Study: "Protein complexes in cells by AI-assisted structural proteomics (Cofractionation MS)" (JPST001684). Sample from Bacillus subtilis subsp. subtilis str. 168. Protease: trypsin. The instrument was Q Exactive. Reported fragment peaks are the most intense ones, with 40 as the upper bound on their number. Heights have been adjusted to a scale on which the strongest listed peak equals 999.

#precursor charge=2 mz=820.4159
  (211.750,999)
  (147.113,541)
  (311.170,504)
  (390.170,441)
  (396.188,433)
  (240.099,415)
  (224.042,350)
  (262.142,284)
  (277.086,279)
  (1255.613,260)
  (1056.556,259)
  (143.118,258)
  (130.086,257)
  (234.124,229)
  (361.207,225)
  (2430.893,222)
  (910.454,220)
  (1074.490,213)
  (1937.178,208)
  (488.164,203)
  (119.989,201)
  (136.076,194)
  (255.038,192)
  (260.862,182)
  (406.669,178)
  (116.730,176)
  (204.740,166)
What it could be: {"M[Oxidation]EIINIAGYTEIEK": 0.90}
PTMs: oxidation on M1
Error: -0.1 ppm
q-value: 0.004
Source protein: Lon protease 1 (lon1, P37945)
Position in protein: 484-497
Species: Bacillus subtilis
Neutral mass: 1638.817 Da
Stretches of unproven order: M1-E2, I4-I6, A7-E13
Assignments:
  (211.750,999) (unknown)
  (147.113,541) (y1+)
  (311.170,504) (unknown)
  (390.170,441) (b3+)
  (396.188,433) (unknown)
  (240.099,415) (unknown)
  (224.042,350) (unknown)
  (262.142,284) (unknown)
  (277.086,279) (b2+)
  (1255.613,260) (unknown)
  (1056.556,259) (unknown)
  (143.118,258) (unknown)
  (130.086,257) (y1-NH3+)
  (234.124,229) (unknown)
  (361.207,225) (unknown)
  (2430.893,222) (unknown)
  (910.454,220) (y8+)
  (1074.490,213) (unknown)
  (1937.178,208) (unknown)
  (488.164,203) (unknown)
  (119.989,201) (unknown)
  (136.076,194) (immonium Y)
  (255.038,192) (unknown)
  (260.862,182) (unknown)
  (406.669,178) (unknown)
  (116.730,176) (unknown)
  (204.740,166) (unknown)